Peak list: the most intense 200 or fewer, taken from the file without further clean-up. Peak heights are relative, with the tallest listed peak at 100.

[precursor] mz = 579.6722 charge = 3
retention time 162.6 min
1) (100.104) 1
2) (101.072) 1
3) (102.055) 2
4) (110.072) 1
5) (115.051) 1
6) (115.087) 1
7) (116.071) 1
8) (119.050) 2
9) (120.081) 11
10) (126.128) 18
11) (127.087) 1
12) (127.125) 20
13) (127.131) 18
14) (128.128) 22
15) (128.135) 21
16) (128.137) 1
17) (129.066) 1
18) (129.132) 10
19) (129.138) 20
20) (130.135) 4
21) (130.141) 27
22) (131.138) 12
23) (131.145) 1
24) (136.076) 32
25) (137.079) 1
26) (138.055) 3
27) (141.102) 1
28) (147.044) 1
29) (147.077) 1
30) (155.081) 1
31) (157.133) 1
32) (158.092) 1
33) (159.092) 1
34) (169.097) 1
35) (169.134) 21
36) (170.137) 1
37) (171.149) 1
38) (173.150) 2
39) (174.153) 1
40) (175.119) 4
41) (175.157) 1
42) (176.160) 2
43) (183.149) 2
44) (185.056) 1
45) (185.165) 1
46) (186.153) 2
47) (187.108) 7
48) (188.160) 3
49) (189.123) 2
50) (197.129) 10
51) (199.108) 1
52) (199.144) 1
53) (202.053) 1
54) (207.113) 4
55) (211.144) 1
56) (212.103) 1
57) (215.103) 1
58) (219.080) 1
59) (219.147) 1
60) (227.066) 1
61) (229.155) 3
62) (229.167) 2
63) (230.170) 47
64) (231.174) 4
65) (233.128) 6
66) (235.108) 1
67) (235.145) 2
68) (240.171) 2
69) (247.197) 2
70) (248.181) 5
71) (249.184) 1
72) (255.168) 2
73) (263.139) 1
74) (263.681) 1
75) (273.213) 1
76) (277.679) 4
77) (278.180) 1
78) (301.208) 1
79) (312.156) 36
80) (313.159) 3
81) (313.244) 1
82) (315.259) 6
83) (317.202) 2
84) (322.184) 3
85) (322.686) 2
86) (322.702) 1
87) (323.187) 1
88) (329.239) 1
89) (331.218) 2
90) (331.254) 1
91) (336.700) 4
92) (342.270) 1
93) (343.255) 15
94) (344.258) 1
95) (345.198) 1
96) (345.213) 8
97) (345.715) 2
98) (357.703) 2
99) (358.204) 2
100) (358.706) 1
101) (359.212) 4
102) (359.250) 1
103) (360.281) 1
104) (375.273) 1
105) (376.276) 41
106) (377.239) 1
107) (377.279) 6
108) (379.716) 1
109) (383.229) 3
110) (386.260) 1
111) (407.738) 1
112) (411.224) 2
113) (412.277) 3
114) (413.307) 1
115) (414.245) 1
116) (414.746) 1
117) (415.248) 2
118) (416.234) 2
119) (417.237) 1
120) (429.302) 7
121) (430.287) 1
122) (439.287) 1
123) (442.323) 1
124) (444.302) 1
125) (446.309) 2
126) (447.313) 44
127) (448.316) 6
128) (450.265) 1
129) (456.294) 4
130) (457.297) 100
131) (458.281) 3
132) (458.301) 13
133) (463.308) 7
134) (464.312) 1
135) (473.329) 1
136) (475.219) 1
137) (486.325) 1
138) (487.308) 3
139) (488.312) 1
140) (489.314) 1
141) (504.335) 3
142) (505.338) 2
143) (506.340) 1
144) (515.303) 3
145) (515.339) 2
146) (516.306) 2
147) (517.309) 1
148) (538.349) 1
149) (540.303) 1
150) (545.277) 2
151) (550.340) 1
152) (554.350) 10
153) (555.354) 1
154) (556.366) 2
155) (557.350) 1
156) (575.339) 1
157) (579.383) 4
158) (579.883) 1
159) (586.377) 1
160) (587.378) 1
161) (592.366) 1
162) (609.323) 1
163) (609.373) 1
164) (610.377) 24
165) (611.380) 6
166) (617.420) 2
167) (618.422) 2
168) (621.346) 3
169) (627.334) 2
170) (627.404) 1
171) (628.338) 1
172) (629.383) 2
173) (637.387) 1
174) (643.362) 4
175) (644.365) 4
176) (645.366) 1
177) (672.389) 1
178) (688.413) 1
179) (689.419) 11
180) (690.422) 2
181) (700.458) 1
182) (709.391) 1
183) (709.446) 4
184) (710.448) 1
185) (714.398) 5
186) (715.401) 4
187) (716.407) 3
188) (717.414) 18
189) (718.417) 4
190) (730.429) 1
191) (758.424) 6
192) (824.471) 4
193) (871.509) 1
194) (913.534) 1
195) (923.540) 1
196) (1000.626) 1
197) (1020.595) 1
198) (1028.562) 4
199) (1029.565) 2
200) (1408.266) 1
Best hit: (+229.16)-LNPYPVDVYAK(+229.16) (high, 99%)
Precursor error: +1.9 ppm
Bond coverage: 10 of 10
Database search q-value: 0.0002
Neutral mass: 1735.995 Da
Matched peaks: y1+ (376.28) | y2+ (447.31) | y3+ (610.38) | y4+ (709.45) | y5+ (824.47) | y6+ (923.54) | y7+ (1020.60) | b1+ (343.26) | b2+ (457.30) | b3+ (554.35) | b4+ (717.41) | b6+ (913.53) | b7+ (1028.56) | y1-NH3+ (359.25) | y2-NH3+ (430.29) | y3-H2O+ (592.37) | b2-H2O+ (439.29) | a1+ (315.26) | a2+ (429.30) | a4+ (689.42) | internal PV-CO (169.13) | internal VD-CO (187.11) | internal PV (197.13) | internal YA-CO (207.11) | internal NP (212.10) | internal VD (215.10) | internal YA (235.11) | internal VY-CO (235.15) | internal VY (263.14) | internal PVD (312.16) | internal PVDV (411.22) | internal YPVD (475.22) | Imm-Y (136.08) | tag ion (230.17) | reporter ion (126.13) | reporter ion (127.13) | reporter ion (127.13) | reporter ion (128.13) | reporter ion (128.14) | reporter ion (128.14) | reporter ion (129.13) | reporter ion (129.14) | reporter ion (130.14) | reporter ion (130.14) | reporter ion (131.14) | reporter ion (131.15) | Imm-Y isotope (137.08) | internal PV-CO isotope (170.14) | tag ion isotope (231.17) | internal PVD isotope (313.16) | b1+ isotope (344.26) | y1+ isotope (377.28) | y2+ isotope (448.32) | b2+ isotope (458.30) | b3+ isotope (555.35) | y3+ isotope (611.38) | a4+ isotope (690.42) | y4+ isotope (710.45) | b4+ isotope (718.42) | b7+ isotope (1029.57)

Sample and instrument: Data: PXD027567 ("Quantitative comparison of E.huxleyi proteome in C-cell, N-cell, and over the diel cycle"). The sample originates from Emiliania huxleyi. The peptides result from digestion with trypsin. The instrument was Q Exactive HF, and the fragmentation method was HCD.